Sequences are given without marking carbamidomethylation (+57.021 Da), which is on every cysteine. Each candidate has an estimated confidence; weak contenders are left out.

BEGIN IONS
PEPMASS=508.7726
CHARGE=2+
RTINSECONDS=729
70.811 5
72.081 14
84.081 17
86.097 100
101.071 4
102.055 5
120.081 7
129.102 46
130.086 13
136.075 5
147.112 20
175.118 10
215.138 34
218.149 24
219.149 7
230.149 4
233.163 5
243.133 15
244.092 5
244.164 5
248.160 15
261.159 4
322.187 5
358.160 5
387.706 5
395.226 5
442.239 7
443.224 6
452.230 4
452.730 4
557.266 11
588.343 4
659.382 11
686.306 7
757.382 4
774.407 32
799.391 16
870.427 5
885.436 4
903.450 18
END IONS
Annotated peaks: 72.081 (immonium V) | 84.081 (immonium K-NH3) | 86.097 (immonium L/I) | 102.055 (immonium E) | 129.102 (y1-H2O) | 130.086 (y1-NH3) | 147.112 (y1) | 215.138 (a2) | 218.149 (y2) | 243.133 (b2) | 358.160 (b3) | 387.706 (y7++) | 442.239 (int. DAVR) | 443.224 (y8-H2O++) | 452.230 (y8++) | 452.730 (y8++ iso1) | 588.343 (y5) | 659.382 (y6) | 757.382 (y7-NH3) | 774.407 (y7) | 799.391 (b7) | 870.427 (b8) | 885.436 (y8-H2O) | 903.450 (y8)
Sequence: IEDAVRN(deam)AK
Est. probability: 0.99
Modifications: deamidation on N7
Chemical formula: C42H73N13O16
Calculated mass: 1015.5298 Da
Mass error: +0.8 ppm
Matched intensity: 80%
Bond coverage: 6 of 8
Neutral mass: 1015.531 Da
Residues whose order the peaks leave open: V5-N7

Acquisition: Cleavage enzyme: trypsin. The spectra come from Q Exactive Plus, and fragmentation was by HCD.